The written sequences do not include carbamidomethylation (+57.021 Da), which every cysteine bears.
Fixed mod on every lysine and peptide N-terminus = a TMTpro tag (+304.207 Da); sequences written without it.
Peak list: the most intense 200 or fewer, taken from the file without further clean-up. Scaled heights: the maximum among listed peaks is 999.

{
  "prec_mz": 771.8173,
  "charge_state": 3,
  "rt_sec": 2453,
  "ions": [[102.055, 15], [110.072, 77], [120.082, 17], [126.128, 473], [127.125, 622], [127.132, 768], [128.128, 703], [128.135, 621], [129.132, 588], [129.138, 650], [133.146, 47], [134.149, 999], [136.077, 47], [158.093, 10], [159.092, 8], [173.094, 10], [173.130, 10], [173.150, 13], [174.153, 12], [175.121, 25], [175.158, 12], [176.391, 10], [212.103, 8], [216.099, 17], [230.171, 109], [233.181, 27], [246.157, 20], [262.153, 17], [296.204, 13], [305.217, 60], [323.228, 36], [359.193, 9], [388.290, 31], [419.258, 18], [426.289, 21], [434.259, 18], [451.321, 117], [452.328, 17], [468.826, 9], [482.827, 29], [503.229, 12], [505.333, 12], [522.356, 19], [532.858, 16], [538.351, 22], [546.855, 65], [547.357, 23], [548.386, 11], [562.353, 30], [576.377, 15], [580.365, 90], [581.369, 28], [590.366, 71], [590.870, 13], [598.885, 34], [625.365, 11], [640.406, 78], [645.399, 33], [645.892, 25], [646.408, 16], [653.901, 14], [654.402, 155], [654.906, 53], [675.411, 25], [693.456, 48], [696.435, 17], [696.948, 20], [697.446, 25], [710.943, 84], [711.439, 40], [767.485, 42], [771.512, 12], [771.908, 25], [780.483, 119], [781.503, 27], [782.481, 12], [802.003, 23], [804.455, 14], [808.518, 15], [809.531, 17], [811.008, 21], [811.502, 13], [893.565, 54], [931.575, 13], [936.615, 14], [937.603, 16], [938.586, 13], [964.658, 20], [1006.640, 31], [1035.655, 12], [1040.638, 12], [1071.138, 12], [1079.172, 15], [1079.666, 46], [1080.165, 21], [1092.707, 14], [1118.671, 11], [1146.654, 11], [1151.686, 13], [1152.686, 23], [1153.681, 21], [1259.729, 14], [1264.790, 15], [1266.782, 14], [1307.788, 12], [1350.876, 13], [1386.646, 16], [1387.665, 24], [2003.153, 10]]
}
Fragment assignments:
y1	451.321
y2	580.365
y3	693.456
y4	780.483
y5	893.565
y6	1006.640
y9^2	675.411
b1	419.258
b2^2	426.289
b3	964.658
b3^2	482.827
b4	1092.707
b4^2	546.855
b5^2	590.366
b6	1307.788
b6^2	654.402
b7^2	710.943
b8^2	767.485
b9^2	811.008
y2-H2O	562.353
b4-NH3^2	538.351
b6-H2O^2	645.399
b6-NH3^2	645.892
b9-H2O^2	802.003
int QS	216.099
imm E	102.055
whole tag	305.217
reporter ion	126.128
reporter ion	127.125
reporter ion	127.132
reporter ion	128.128
reporter ion	128.135
reporter ion	129.132
reporter ion	129.138
reporter ion	133.146
reporter ion	134.149
y1+i	452.328
b4^2+i	547.357
y2+i	581.369
b5^2+i	590.870
b6^2+i	654.906
b7^2+i	711.439
Leading candidate: NKLQSQLLSIEK
Probability correct: 0.99
Lower-ranked matches: none found
Elemental formula: C85[13C]21H184N20[15N]6O29
Monoisotopic mass: 2312.4249 Da
Intensity explained: 84%
Bonds covered: 11 of 11
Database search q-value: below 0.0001

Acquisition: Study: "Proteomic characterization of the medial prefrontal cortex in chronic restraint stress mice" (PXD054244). Species: Mus musculus. Sample details: material: medial prefrontal cortex. Digestion of the proteins employed trypsin. Data acquired on Orbitrap Fusion Lumos.